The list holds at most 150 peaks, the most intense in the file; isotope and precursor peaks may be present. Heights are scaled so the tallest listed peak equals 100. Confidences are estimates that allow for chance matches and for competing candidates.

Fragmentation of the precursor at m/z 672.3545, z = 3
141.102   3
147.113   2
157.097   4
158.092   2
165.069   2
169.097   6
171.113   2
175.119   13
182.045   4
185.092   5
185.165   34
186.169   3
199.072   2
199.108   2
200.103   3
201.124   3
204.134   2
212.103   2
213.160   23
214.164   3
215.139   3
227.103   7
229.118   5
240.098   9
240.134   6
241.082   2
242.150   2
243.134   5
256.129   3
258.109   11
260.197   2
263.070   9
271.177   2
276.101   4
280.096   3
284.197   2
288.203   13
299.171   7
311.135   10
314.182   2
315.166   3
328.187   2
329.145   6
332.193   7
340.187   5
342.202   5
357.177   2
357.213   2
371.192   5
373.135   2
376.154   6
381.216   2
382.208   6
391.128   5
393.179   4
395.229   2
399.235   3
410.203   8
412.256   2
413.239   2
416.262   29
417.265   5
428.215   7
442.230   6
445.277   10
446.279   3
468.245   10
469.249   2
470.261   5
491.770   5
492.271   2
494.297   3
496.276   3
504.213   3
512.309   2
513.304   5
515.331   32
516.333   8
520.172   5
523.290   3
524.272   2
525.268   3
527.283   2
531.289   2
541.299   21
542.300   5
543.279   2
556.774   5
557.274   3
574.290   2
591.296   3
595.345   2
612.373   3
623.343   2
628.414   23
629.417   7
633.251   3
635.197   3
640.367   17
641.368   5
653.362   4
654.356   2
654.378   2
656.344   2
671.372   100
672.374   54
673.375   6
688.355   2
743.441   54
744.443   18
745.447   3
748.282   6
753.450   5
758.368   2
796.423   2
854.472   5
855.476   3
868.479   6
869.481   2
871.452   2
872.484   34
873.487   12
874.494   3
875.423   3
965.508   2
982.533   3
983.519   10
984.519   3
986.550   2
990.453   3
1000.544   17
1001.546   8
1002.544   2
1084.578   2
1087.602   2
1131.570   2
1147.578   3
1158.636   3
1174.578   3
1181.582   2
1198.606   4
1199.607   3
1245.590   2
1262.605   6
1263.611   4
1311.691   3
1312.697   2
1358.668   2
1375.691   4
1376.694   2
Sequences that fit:
* VLEQAVIDM[Oxidation]QEDLVQLR | very high, 99%
Modifications: oxidation on M9 | Calculated monoisotopic mass: 2014.0405 Da | Precursor mass error: +0.6 ppm | Intensity explained: 63% | Bonds covered: 15 of 16 | Protein's organism: Synechocystis sp. | Measured neutral mass: 2014.042 Da | Stretches of unproven order: V1-L2
Fragment assignments: 175.119 [y1 +R], 288.203 [y2 +L], 416.262 [y3 +Q], 515.331 [y4 +V], 628.414 [y5 +L], 743.441 [y6 +D], 872.484 [y7 +E], 1000.544 [y8 +Q], 1147.578 [y9 +M[Oxidation]], 574.290 [y9++], 1262.605 [y10 +D], 1375.691 [y11 +I], 688.355 [y11++], 213.160 [b2 +VL], 342.202 [b3 +E], 470.261 [b4 +Q], 541.299 [b5 +A], 640.367 [b6 +V], 753.450 [b7 +I], 868.479 [b8 +D], 158.092 [y1-NH3], 271.177 [y2-NH3], 399.235 [y3-NH3], 854.472 [y7-H2O], 982.533 [y8-H2O], 983.519 [y8-NH3], 491.770 [y8-H2O++], 1198.606 [y10-CH4SO], 1245.590 [y10-NH3], 1311.691 [y11-CH4SO], 1358.668 [y11-NH3], 656.344 [y11-CH4SO++], 523.290 [b5-H2O], 524.272 [b5-NH3], 623.343 [b6-NH3], 185.165 [a2], 513.304 [a5], 612.373 [a6], 171.113 [internal-AV], 200.103 [internal-QA], 201.124 [internal-ID-CO], 215.139 [internal-LE-CO], 229.118 [internal-ID], 240.098 [internal-EQ-H2O], 242.150 [internal-QL], 243.134 [internal-LE], 258.109 [internal-EQ], 263.070 [internal-DM[Oxidation]], 276.101 [internal-M[Oxidation]Q], 284.197 [internal-AVI], 299.171 [internal-QAV], 311.135 [internal-EQA-H2O], 328.187 [internal-VID], 329.145 [internal-EQA], 371.192 [internal-LEQ], 373.135 [internal-QED], 376.154 [internal-IDM[Oxidation]], 391.128 [internal-DM[Oxidation]Q], 412.256 [internal-QAVI], 428.215 [internal-EQAV], 442.230 [internal-LEQA], 504.213 [internal-IDM[Oxidation]Q], 520.172 [internal-DM[Oxidation]QE], 186.169 [a2 M+1], 214.164 [b2 M+1], 417.265 [y3 M+1], 492.271 [y8-H2O++ M+1], 516.333 [y4 M+1], 542.300 [b5 M+1], 629.417 [y5 M+1], 641.368 [b6 M+1], 744.443 [y6 M+1], 745.447 [y6 M+2], 855.476 [y7-H2O M+1], 869.481 [b8 M+1], 873.487 [y7 M+1], 874.494 [y7 M+2], 984.519 [y8-NH3 M+1], 1001.546 [y8 M+1], 1002.544 [y8 M+2], 1199.607 [y10-CH4SO M+1], 1263.611 [y10 M+1], 1312.697 [y11-CH4SO M+1], 1376.694 [y11 M+1]

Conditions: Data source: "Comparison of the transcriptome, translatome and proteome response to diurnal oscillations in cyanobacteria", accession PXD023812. The sample was obtained from Synechocystis sp. PCC 6803 substr. GT-I. Sample details: strain: PCC 6803 substrain GT-I; material: cells; medium: BG-11; setting: turbidostat photobioreactor, artificial day-night light regime, 7% CO2. Protease for the digest: trypsin. For these measurements the instrument was Q Exactive HF and fragmentation was done by HCD.